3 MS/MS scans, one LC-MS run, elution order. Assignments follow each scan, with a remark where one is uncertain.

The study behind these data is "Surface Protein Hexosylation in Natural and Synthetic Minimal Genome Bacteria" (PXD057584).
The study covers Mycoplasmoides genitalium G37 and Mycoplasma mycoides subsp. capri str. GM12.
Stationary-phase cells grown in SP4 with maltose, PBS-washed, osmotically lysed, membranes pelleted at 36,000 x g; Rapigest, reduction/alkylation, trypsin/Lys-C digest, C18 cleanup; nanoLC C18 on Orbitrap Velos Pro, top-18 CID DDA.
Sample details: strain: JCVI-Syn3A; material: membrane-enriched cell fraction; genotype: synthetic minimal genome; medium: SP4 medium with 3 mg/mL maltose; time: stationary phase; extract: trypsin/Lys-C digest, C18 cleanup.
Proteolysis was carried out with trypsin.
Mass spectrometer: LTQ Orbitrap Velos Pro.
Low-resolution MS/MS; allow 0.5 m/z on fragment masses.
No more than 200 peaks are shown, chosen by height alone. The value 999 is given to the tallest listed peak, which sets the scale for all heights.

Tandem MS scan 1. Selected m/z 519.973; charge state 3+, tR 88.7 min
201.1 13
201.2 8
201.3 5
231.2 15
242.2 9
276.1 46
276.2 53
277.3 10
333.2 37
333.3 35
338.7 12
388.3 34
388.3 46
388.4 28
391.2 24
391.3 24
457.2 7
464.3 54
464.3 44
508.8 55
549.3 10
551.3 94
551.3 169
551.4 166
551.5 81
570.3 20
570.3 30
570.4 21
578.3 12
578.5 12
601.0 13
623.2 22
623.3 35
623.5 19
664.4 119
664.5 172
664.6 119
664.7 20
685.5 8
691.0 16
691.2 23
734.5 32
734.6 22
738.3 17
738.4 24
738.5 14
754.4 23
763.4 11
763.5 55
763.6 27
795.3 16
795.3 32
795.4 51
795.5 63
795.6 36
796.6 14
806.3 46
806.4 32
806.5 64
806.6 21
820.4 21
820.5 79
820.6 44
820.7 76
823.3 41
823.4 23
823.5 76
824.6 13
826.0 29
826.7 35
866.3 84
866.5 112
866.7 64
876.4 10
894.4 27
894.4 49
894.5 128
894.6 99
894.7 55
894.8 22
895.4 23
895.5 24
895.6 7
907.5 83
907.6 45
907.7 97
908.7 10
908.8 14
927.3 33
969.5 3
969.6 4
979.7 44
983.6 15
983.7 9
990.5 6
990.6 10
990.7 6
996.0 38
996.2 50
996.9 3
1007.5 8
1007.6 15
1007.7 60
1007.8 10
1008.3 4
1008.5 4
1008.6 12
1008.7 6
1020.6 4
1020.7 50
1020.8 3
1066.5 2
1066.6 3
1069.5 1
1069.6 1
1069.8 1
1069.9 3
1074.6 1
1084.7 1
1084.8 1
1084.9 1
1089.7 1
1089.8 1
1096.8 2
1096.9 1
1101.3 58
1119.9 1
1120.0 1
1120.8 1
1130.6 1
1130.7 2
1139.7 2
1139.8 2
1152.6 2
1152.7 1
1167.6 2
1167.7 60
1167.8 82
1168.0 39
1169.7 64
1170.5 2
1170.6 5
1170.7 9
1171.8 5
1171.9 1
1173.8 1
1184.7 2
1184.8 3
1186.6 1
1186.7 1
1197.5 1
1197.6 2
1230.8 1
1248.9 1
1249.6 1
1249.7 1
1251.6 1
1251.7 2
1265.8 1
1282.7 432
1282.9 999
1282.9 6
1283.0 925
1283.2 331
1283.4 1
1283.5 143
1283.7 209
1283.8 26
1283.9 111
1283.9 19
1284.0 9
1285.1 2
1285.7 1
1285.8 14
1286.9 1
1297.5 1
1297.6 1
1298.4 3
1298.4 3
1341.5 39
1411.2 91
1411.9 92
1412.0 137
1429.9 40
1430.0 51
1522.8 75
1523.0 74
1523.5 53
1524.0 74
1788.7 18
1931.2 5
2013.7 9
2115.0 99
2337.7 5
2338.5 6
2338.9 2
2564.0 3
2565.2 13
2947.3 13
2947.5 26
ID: FKDFLSGVLYIKK
Chance of being right: 99%
Other contenders: none
Share of listed intensity explained: 31%; Backbone bonds with an ion: 12 of 12; Source protein: Cell division protein SepF (TS59_0644, A0AAE2JSR6); Precursor neutral mass: 1556.897 Da
Annotation:
  276.2 b2+
  388.3 y3+
  391.3 b3+
  551.3 y4+
  664.5 y5+
  738.4 b6+
  763.5 y6+
  795.5 b7+
  820.5 y7+
  866.5 a8+
  894.5 b8+
  907.7 y8+
  908.7 y8+ isotope
  1007.7 b9+
  1020.7 y9+
  1167.8 y10+
  1282.9 y11+
  1283.7 b11+
  1411.2 y12+
  1412.0 b12+

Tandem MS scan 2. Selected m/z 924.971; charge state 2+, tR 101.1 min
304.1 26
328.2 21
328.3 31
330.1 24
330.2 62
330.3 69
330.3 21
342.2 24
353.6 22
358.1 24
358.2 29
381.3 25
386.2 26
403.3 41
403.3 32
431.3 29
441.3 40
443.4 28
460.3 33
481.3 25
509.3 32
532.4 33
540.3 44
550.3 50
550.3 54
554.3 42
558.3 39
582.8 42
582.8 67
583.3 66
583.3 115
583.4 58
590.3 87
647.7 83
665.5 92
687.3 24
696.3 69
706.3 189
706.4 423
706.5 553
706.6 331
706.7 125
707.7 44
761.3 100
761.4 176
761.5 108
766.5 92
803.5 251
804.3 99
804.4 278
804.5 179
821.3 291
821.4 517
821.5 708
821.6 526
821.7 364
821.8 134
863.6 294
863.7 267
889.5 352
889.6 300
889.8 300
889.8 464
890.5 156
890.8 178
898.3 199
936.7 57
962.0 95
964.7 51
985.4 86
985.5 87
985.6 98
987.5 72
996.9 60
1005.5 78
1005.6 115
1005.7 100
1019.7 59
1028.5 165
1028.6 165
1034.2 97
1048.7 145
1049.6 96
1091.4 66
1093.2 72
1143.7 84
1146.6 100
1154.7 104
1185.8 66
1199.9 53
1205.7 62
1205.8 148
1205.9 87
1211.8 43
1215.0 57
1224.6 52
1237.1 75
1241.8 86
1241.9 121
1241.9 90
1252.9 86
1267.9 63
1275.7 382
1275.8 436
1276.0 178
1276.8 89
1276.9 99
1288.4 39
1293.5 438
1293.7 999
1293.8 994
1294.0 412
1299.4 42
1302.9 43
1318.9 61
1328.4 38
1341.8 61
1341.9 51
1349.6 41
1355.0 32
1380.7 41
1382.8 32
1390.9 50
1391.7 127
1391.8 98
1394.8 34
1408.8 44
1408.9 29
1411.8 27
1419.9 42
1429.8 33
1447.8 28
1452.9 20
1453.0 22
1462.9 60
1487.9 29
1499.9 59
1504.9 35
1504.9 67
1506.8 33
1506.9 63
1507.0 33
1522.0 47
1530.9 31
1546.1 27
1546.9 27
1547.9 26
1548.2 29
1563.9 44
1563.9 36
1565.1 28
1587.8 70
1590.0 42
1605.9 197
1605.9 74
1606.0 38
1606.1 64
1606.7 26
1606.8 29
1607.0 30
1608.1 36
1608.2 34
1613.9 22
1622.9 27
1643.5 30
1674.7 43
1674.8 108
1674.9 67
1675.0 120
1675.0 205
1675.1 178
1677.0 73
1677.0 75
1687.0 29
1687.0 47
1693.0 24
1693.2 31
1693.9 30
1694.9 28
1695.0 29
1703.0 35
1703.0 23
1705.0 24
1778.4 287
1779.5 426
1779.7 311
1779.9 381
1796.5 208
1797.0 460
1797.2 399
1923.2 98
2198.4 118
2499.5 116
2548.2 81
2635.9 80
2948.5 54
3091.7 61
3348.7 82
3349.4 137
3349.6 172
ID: IITLDEVEDDVFRER
Chance of being right: 90%
Other contenders: none
Share of listed intensity explained: 19%; Backbone bonds with an ion: 11 of 14; Source protein: Glucose-specific phosphotransferase enzyme IIA component (crr, A0AAE2EJD7); Precursor neutral mass: 1847.927 Da
Annotation:
  304.1 y2+
  328.3 b3+
  441.3 b4+
  443.4 y3-NH3+
  460.3 y3+
  582.8 y9++
  590.3 y4-NH3+
  647.7 y10++
  706.5 y5+
  761.4 y12++
  766.5 b7-H2O+
  804.4 y6-NH3+
  821.5 y6+
  936.7 y7+
  1028.5 b9+
  1048.7 y8-NH3+
  1049.6 y8-NH3+ isotope
  1143.7 b10+
  1146.6 y9-H2O+
  1224.6 b11-H2O+
  1293.7 y10+
  1390.9 y11-H2O+
  1391.7 y11-NH3+
  1408.8 y11+
  1504.9 y12-NH3+
  1605.9 y13-NH3+
  1622.9 y13+
  1675.0 b14+

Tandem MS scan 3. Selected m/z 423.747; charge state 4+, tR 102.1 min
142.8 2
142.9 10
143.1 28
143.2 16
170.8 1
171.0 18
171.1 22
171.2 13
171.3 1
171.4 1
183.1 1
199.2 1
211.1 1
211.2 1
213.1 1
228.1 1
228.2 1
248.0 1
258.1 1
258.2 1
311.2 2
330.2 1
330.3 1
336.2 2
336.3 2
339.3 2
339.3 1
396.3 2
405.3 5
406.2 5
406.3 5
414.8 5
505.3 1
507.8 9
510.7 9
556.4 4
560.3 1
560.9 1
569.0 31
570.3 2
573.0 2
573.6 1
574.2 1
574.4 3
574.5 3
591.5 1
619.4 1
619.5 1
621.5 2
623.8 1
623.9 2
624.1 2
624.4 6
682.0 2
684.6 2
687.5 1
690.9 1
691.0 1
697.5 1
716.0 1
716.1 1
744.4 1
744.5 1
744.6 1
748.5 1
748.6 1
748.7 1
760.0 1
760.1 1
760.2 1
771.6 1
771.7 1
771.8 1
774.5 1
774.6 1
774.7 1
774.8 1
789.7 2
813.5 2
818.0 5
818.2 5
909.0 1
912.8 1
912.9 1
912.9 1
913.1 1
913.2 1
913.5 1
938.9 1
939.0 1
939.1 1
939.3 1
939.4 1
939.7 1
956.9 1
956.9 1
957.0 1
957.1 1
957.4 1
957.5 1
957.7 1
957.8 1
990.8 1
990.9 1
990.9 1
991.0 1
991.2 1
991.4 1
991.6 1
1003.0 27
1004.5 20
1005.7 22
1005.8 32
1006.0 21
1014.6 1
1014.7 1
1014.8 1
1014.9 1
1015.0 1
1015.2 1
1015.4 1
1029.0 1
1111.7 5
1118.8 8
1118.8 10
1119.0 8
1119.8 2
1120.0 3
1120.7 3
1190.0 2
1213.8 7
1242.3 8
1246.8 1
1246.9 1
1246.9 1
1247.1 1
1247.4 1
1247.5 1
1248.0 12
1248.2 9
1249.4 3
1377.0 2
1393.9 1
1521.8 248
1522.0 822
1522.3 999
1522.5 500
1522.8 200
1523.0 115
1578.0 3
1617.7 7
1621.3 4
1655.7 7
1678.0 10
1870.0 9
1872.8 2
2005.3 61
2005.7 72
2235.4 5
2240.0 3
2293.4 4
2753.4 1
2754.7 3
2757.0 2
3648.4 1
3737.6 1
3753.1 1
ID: GIGSMGAIINRIFKSK
Chance of being right: 60%
Other contenders: other (40%)
Precursor neutral mass: 1690.959 Da
Annotation:
  143.1 a2+
  171.1 b2+
  1005.8 y8+
  1522.3 y14+